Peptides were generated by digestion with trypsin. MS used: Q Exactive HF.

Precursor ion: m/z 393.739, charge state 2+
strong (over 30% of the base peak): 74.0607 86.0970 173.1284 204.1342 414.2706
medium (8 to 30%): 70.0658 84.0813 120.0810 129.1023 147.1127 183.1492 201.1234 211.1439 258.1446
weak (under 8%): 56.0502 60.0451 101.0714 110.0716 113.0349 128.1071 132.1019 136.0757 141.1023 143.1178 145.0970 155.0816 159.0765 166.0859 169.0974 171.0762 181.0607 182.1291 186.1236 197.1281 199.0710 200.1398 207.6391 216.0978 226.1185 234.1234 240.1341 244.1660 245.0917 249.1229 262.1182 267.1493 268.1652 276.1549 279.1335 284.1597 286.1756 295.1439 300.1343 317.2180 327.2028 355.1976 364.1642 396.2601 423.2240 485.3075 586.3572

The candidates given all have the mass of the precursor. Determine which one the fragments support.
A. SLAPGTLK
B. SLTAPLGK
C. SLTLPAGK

B, SLTAPLGK. b and y ion matches: 3 for A, 8 for B and 5 for C.

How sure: 0.99
Peak labels:
  60.0451 a1
  70.0658 Imm-P
  74.0607 Imm-T
  84.0813 Imm-K-NH3
  86.0970 Imm-L/I
  129.1023 y1-H2O
  141.1023 internal AP-CO
  147.1127 y1
  169.0974 internal AP
  173.1284 a2
  183.1492 internal PL-CO
  186.1236 y2-H2O
  201.1234 b2
  204.1342 y2
  207.6391 y4 2+
  211.1439 internal PL
  268.1652 internal PLG
  284.1597 b3-H2O
  286.1756 internal LTA
  317.2180 y3
  355.1976 b4-H2O
  396.2601 y4-H2O
  414.2706 y4
  485.3075 y5
  586.3572 y6